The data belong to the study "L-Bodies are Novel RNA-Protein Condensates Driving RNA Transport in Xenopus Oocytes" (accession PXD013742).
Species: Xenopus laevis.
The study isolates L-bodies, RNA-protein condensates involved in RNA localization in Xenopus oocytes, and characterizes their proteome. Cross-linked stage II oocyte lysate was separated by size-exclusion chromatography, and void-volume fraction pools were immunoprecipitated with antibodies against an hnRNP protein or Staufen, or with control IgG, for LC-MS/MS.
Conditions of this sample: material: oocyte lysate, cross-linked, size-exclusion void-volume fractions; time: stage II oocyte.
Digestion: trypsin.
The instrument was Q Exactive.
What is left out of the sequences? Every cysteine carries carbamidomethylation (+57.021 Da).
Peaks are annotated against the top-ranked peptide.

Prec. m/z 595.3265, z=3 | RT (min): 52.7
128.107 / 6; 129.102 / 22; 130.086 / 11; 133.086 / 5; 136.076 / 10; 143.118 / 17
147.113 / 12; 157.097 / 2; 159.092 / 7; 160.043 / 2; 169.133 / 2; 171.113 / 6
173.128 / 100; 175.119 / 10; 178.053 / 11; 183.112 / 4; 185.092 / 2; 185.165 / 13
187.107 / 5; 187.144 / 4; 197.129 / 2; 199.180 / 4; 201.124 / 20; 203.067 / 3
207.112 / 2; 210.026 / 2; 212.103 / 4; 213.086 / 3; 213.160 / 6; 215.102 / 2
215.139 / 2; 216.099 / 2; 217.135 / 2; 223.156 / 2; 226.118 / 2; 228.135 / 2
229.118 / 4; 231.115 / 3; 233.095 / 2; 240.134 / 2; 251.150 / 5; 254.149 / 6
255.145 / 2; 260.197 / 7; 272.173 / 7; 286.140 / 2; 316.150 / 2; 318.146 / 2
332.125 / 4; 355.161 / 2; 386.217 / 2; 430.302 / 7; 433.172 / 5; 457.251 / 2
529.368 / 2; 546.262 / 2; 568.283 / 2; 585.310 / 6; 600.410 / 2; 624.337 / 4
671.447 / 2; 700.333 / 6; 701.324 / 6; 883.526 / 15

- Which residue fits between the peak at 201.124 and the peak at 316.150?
  Taking the difference yields 115.026, in agreement with aspartate (D), residue mass 115.027.

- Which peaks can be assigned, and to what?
  173.128 a2, 129.102 y1-18, 201.124 b2, 143.118 int. AV-28, 883.526 y9, 147.113 y1, 130.086 y1-17, 260.197 y2, 430.302 y4, 171.113 int. AV, 251.150 int. LH, 229.118 int. LD, 183.112 b2-18, 187.144 y3(2+), 203.067 int. DS, 213.086 int. PD, 215.139 int. TL, 529.368 y5, 228.135 int. AVG, 197.129 int. TL-18, 223.156 int. LH-28, 671.447 y7, 316.150 b3, 355.161 int. PDAA, 157.097 int. VG, 600.410 y6, 185.092 int. PD-28

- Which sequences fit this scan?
  SLDSFTLHPDAAVGLLK [99%]

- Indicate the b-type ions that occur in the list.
  b2 and b3.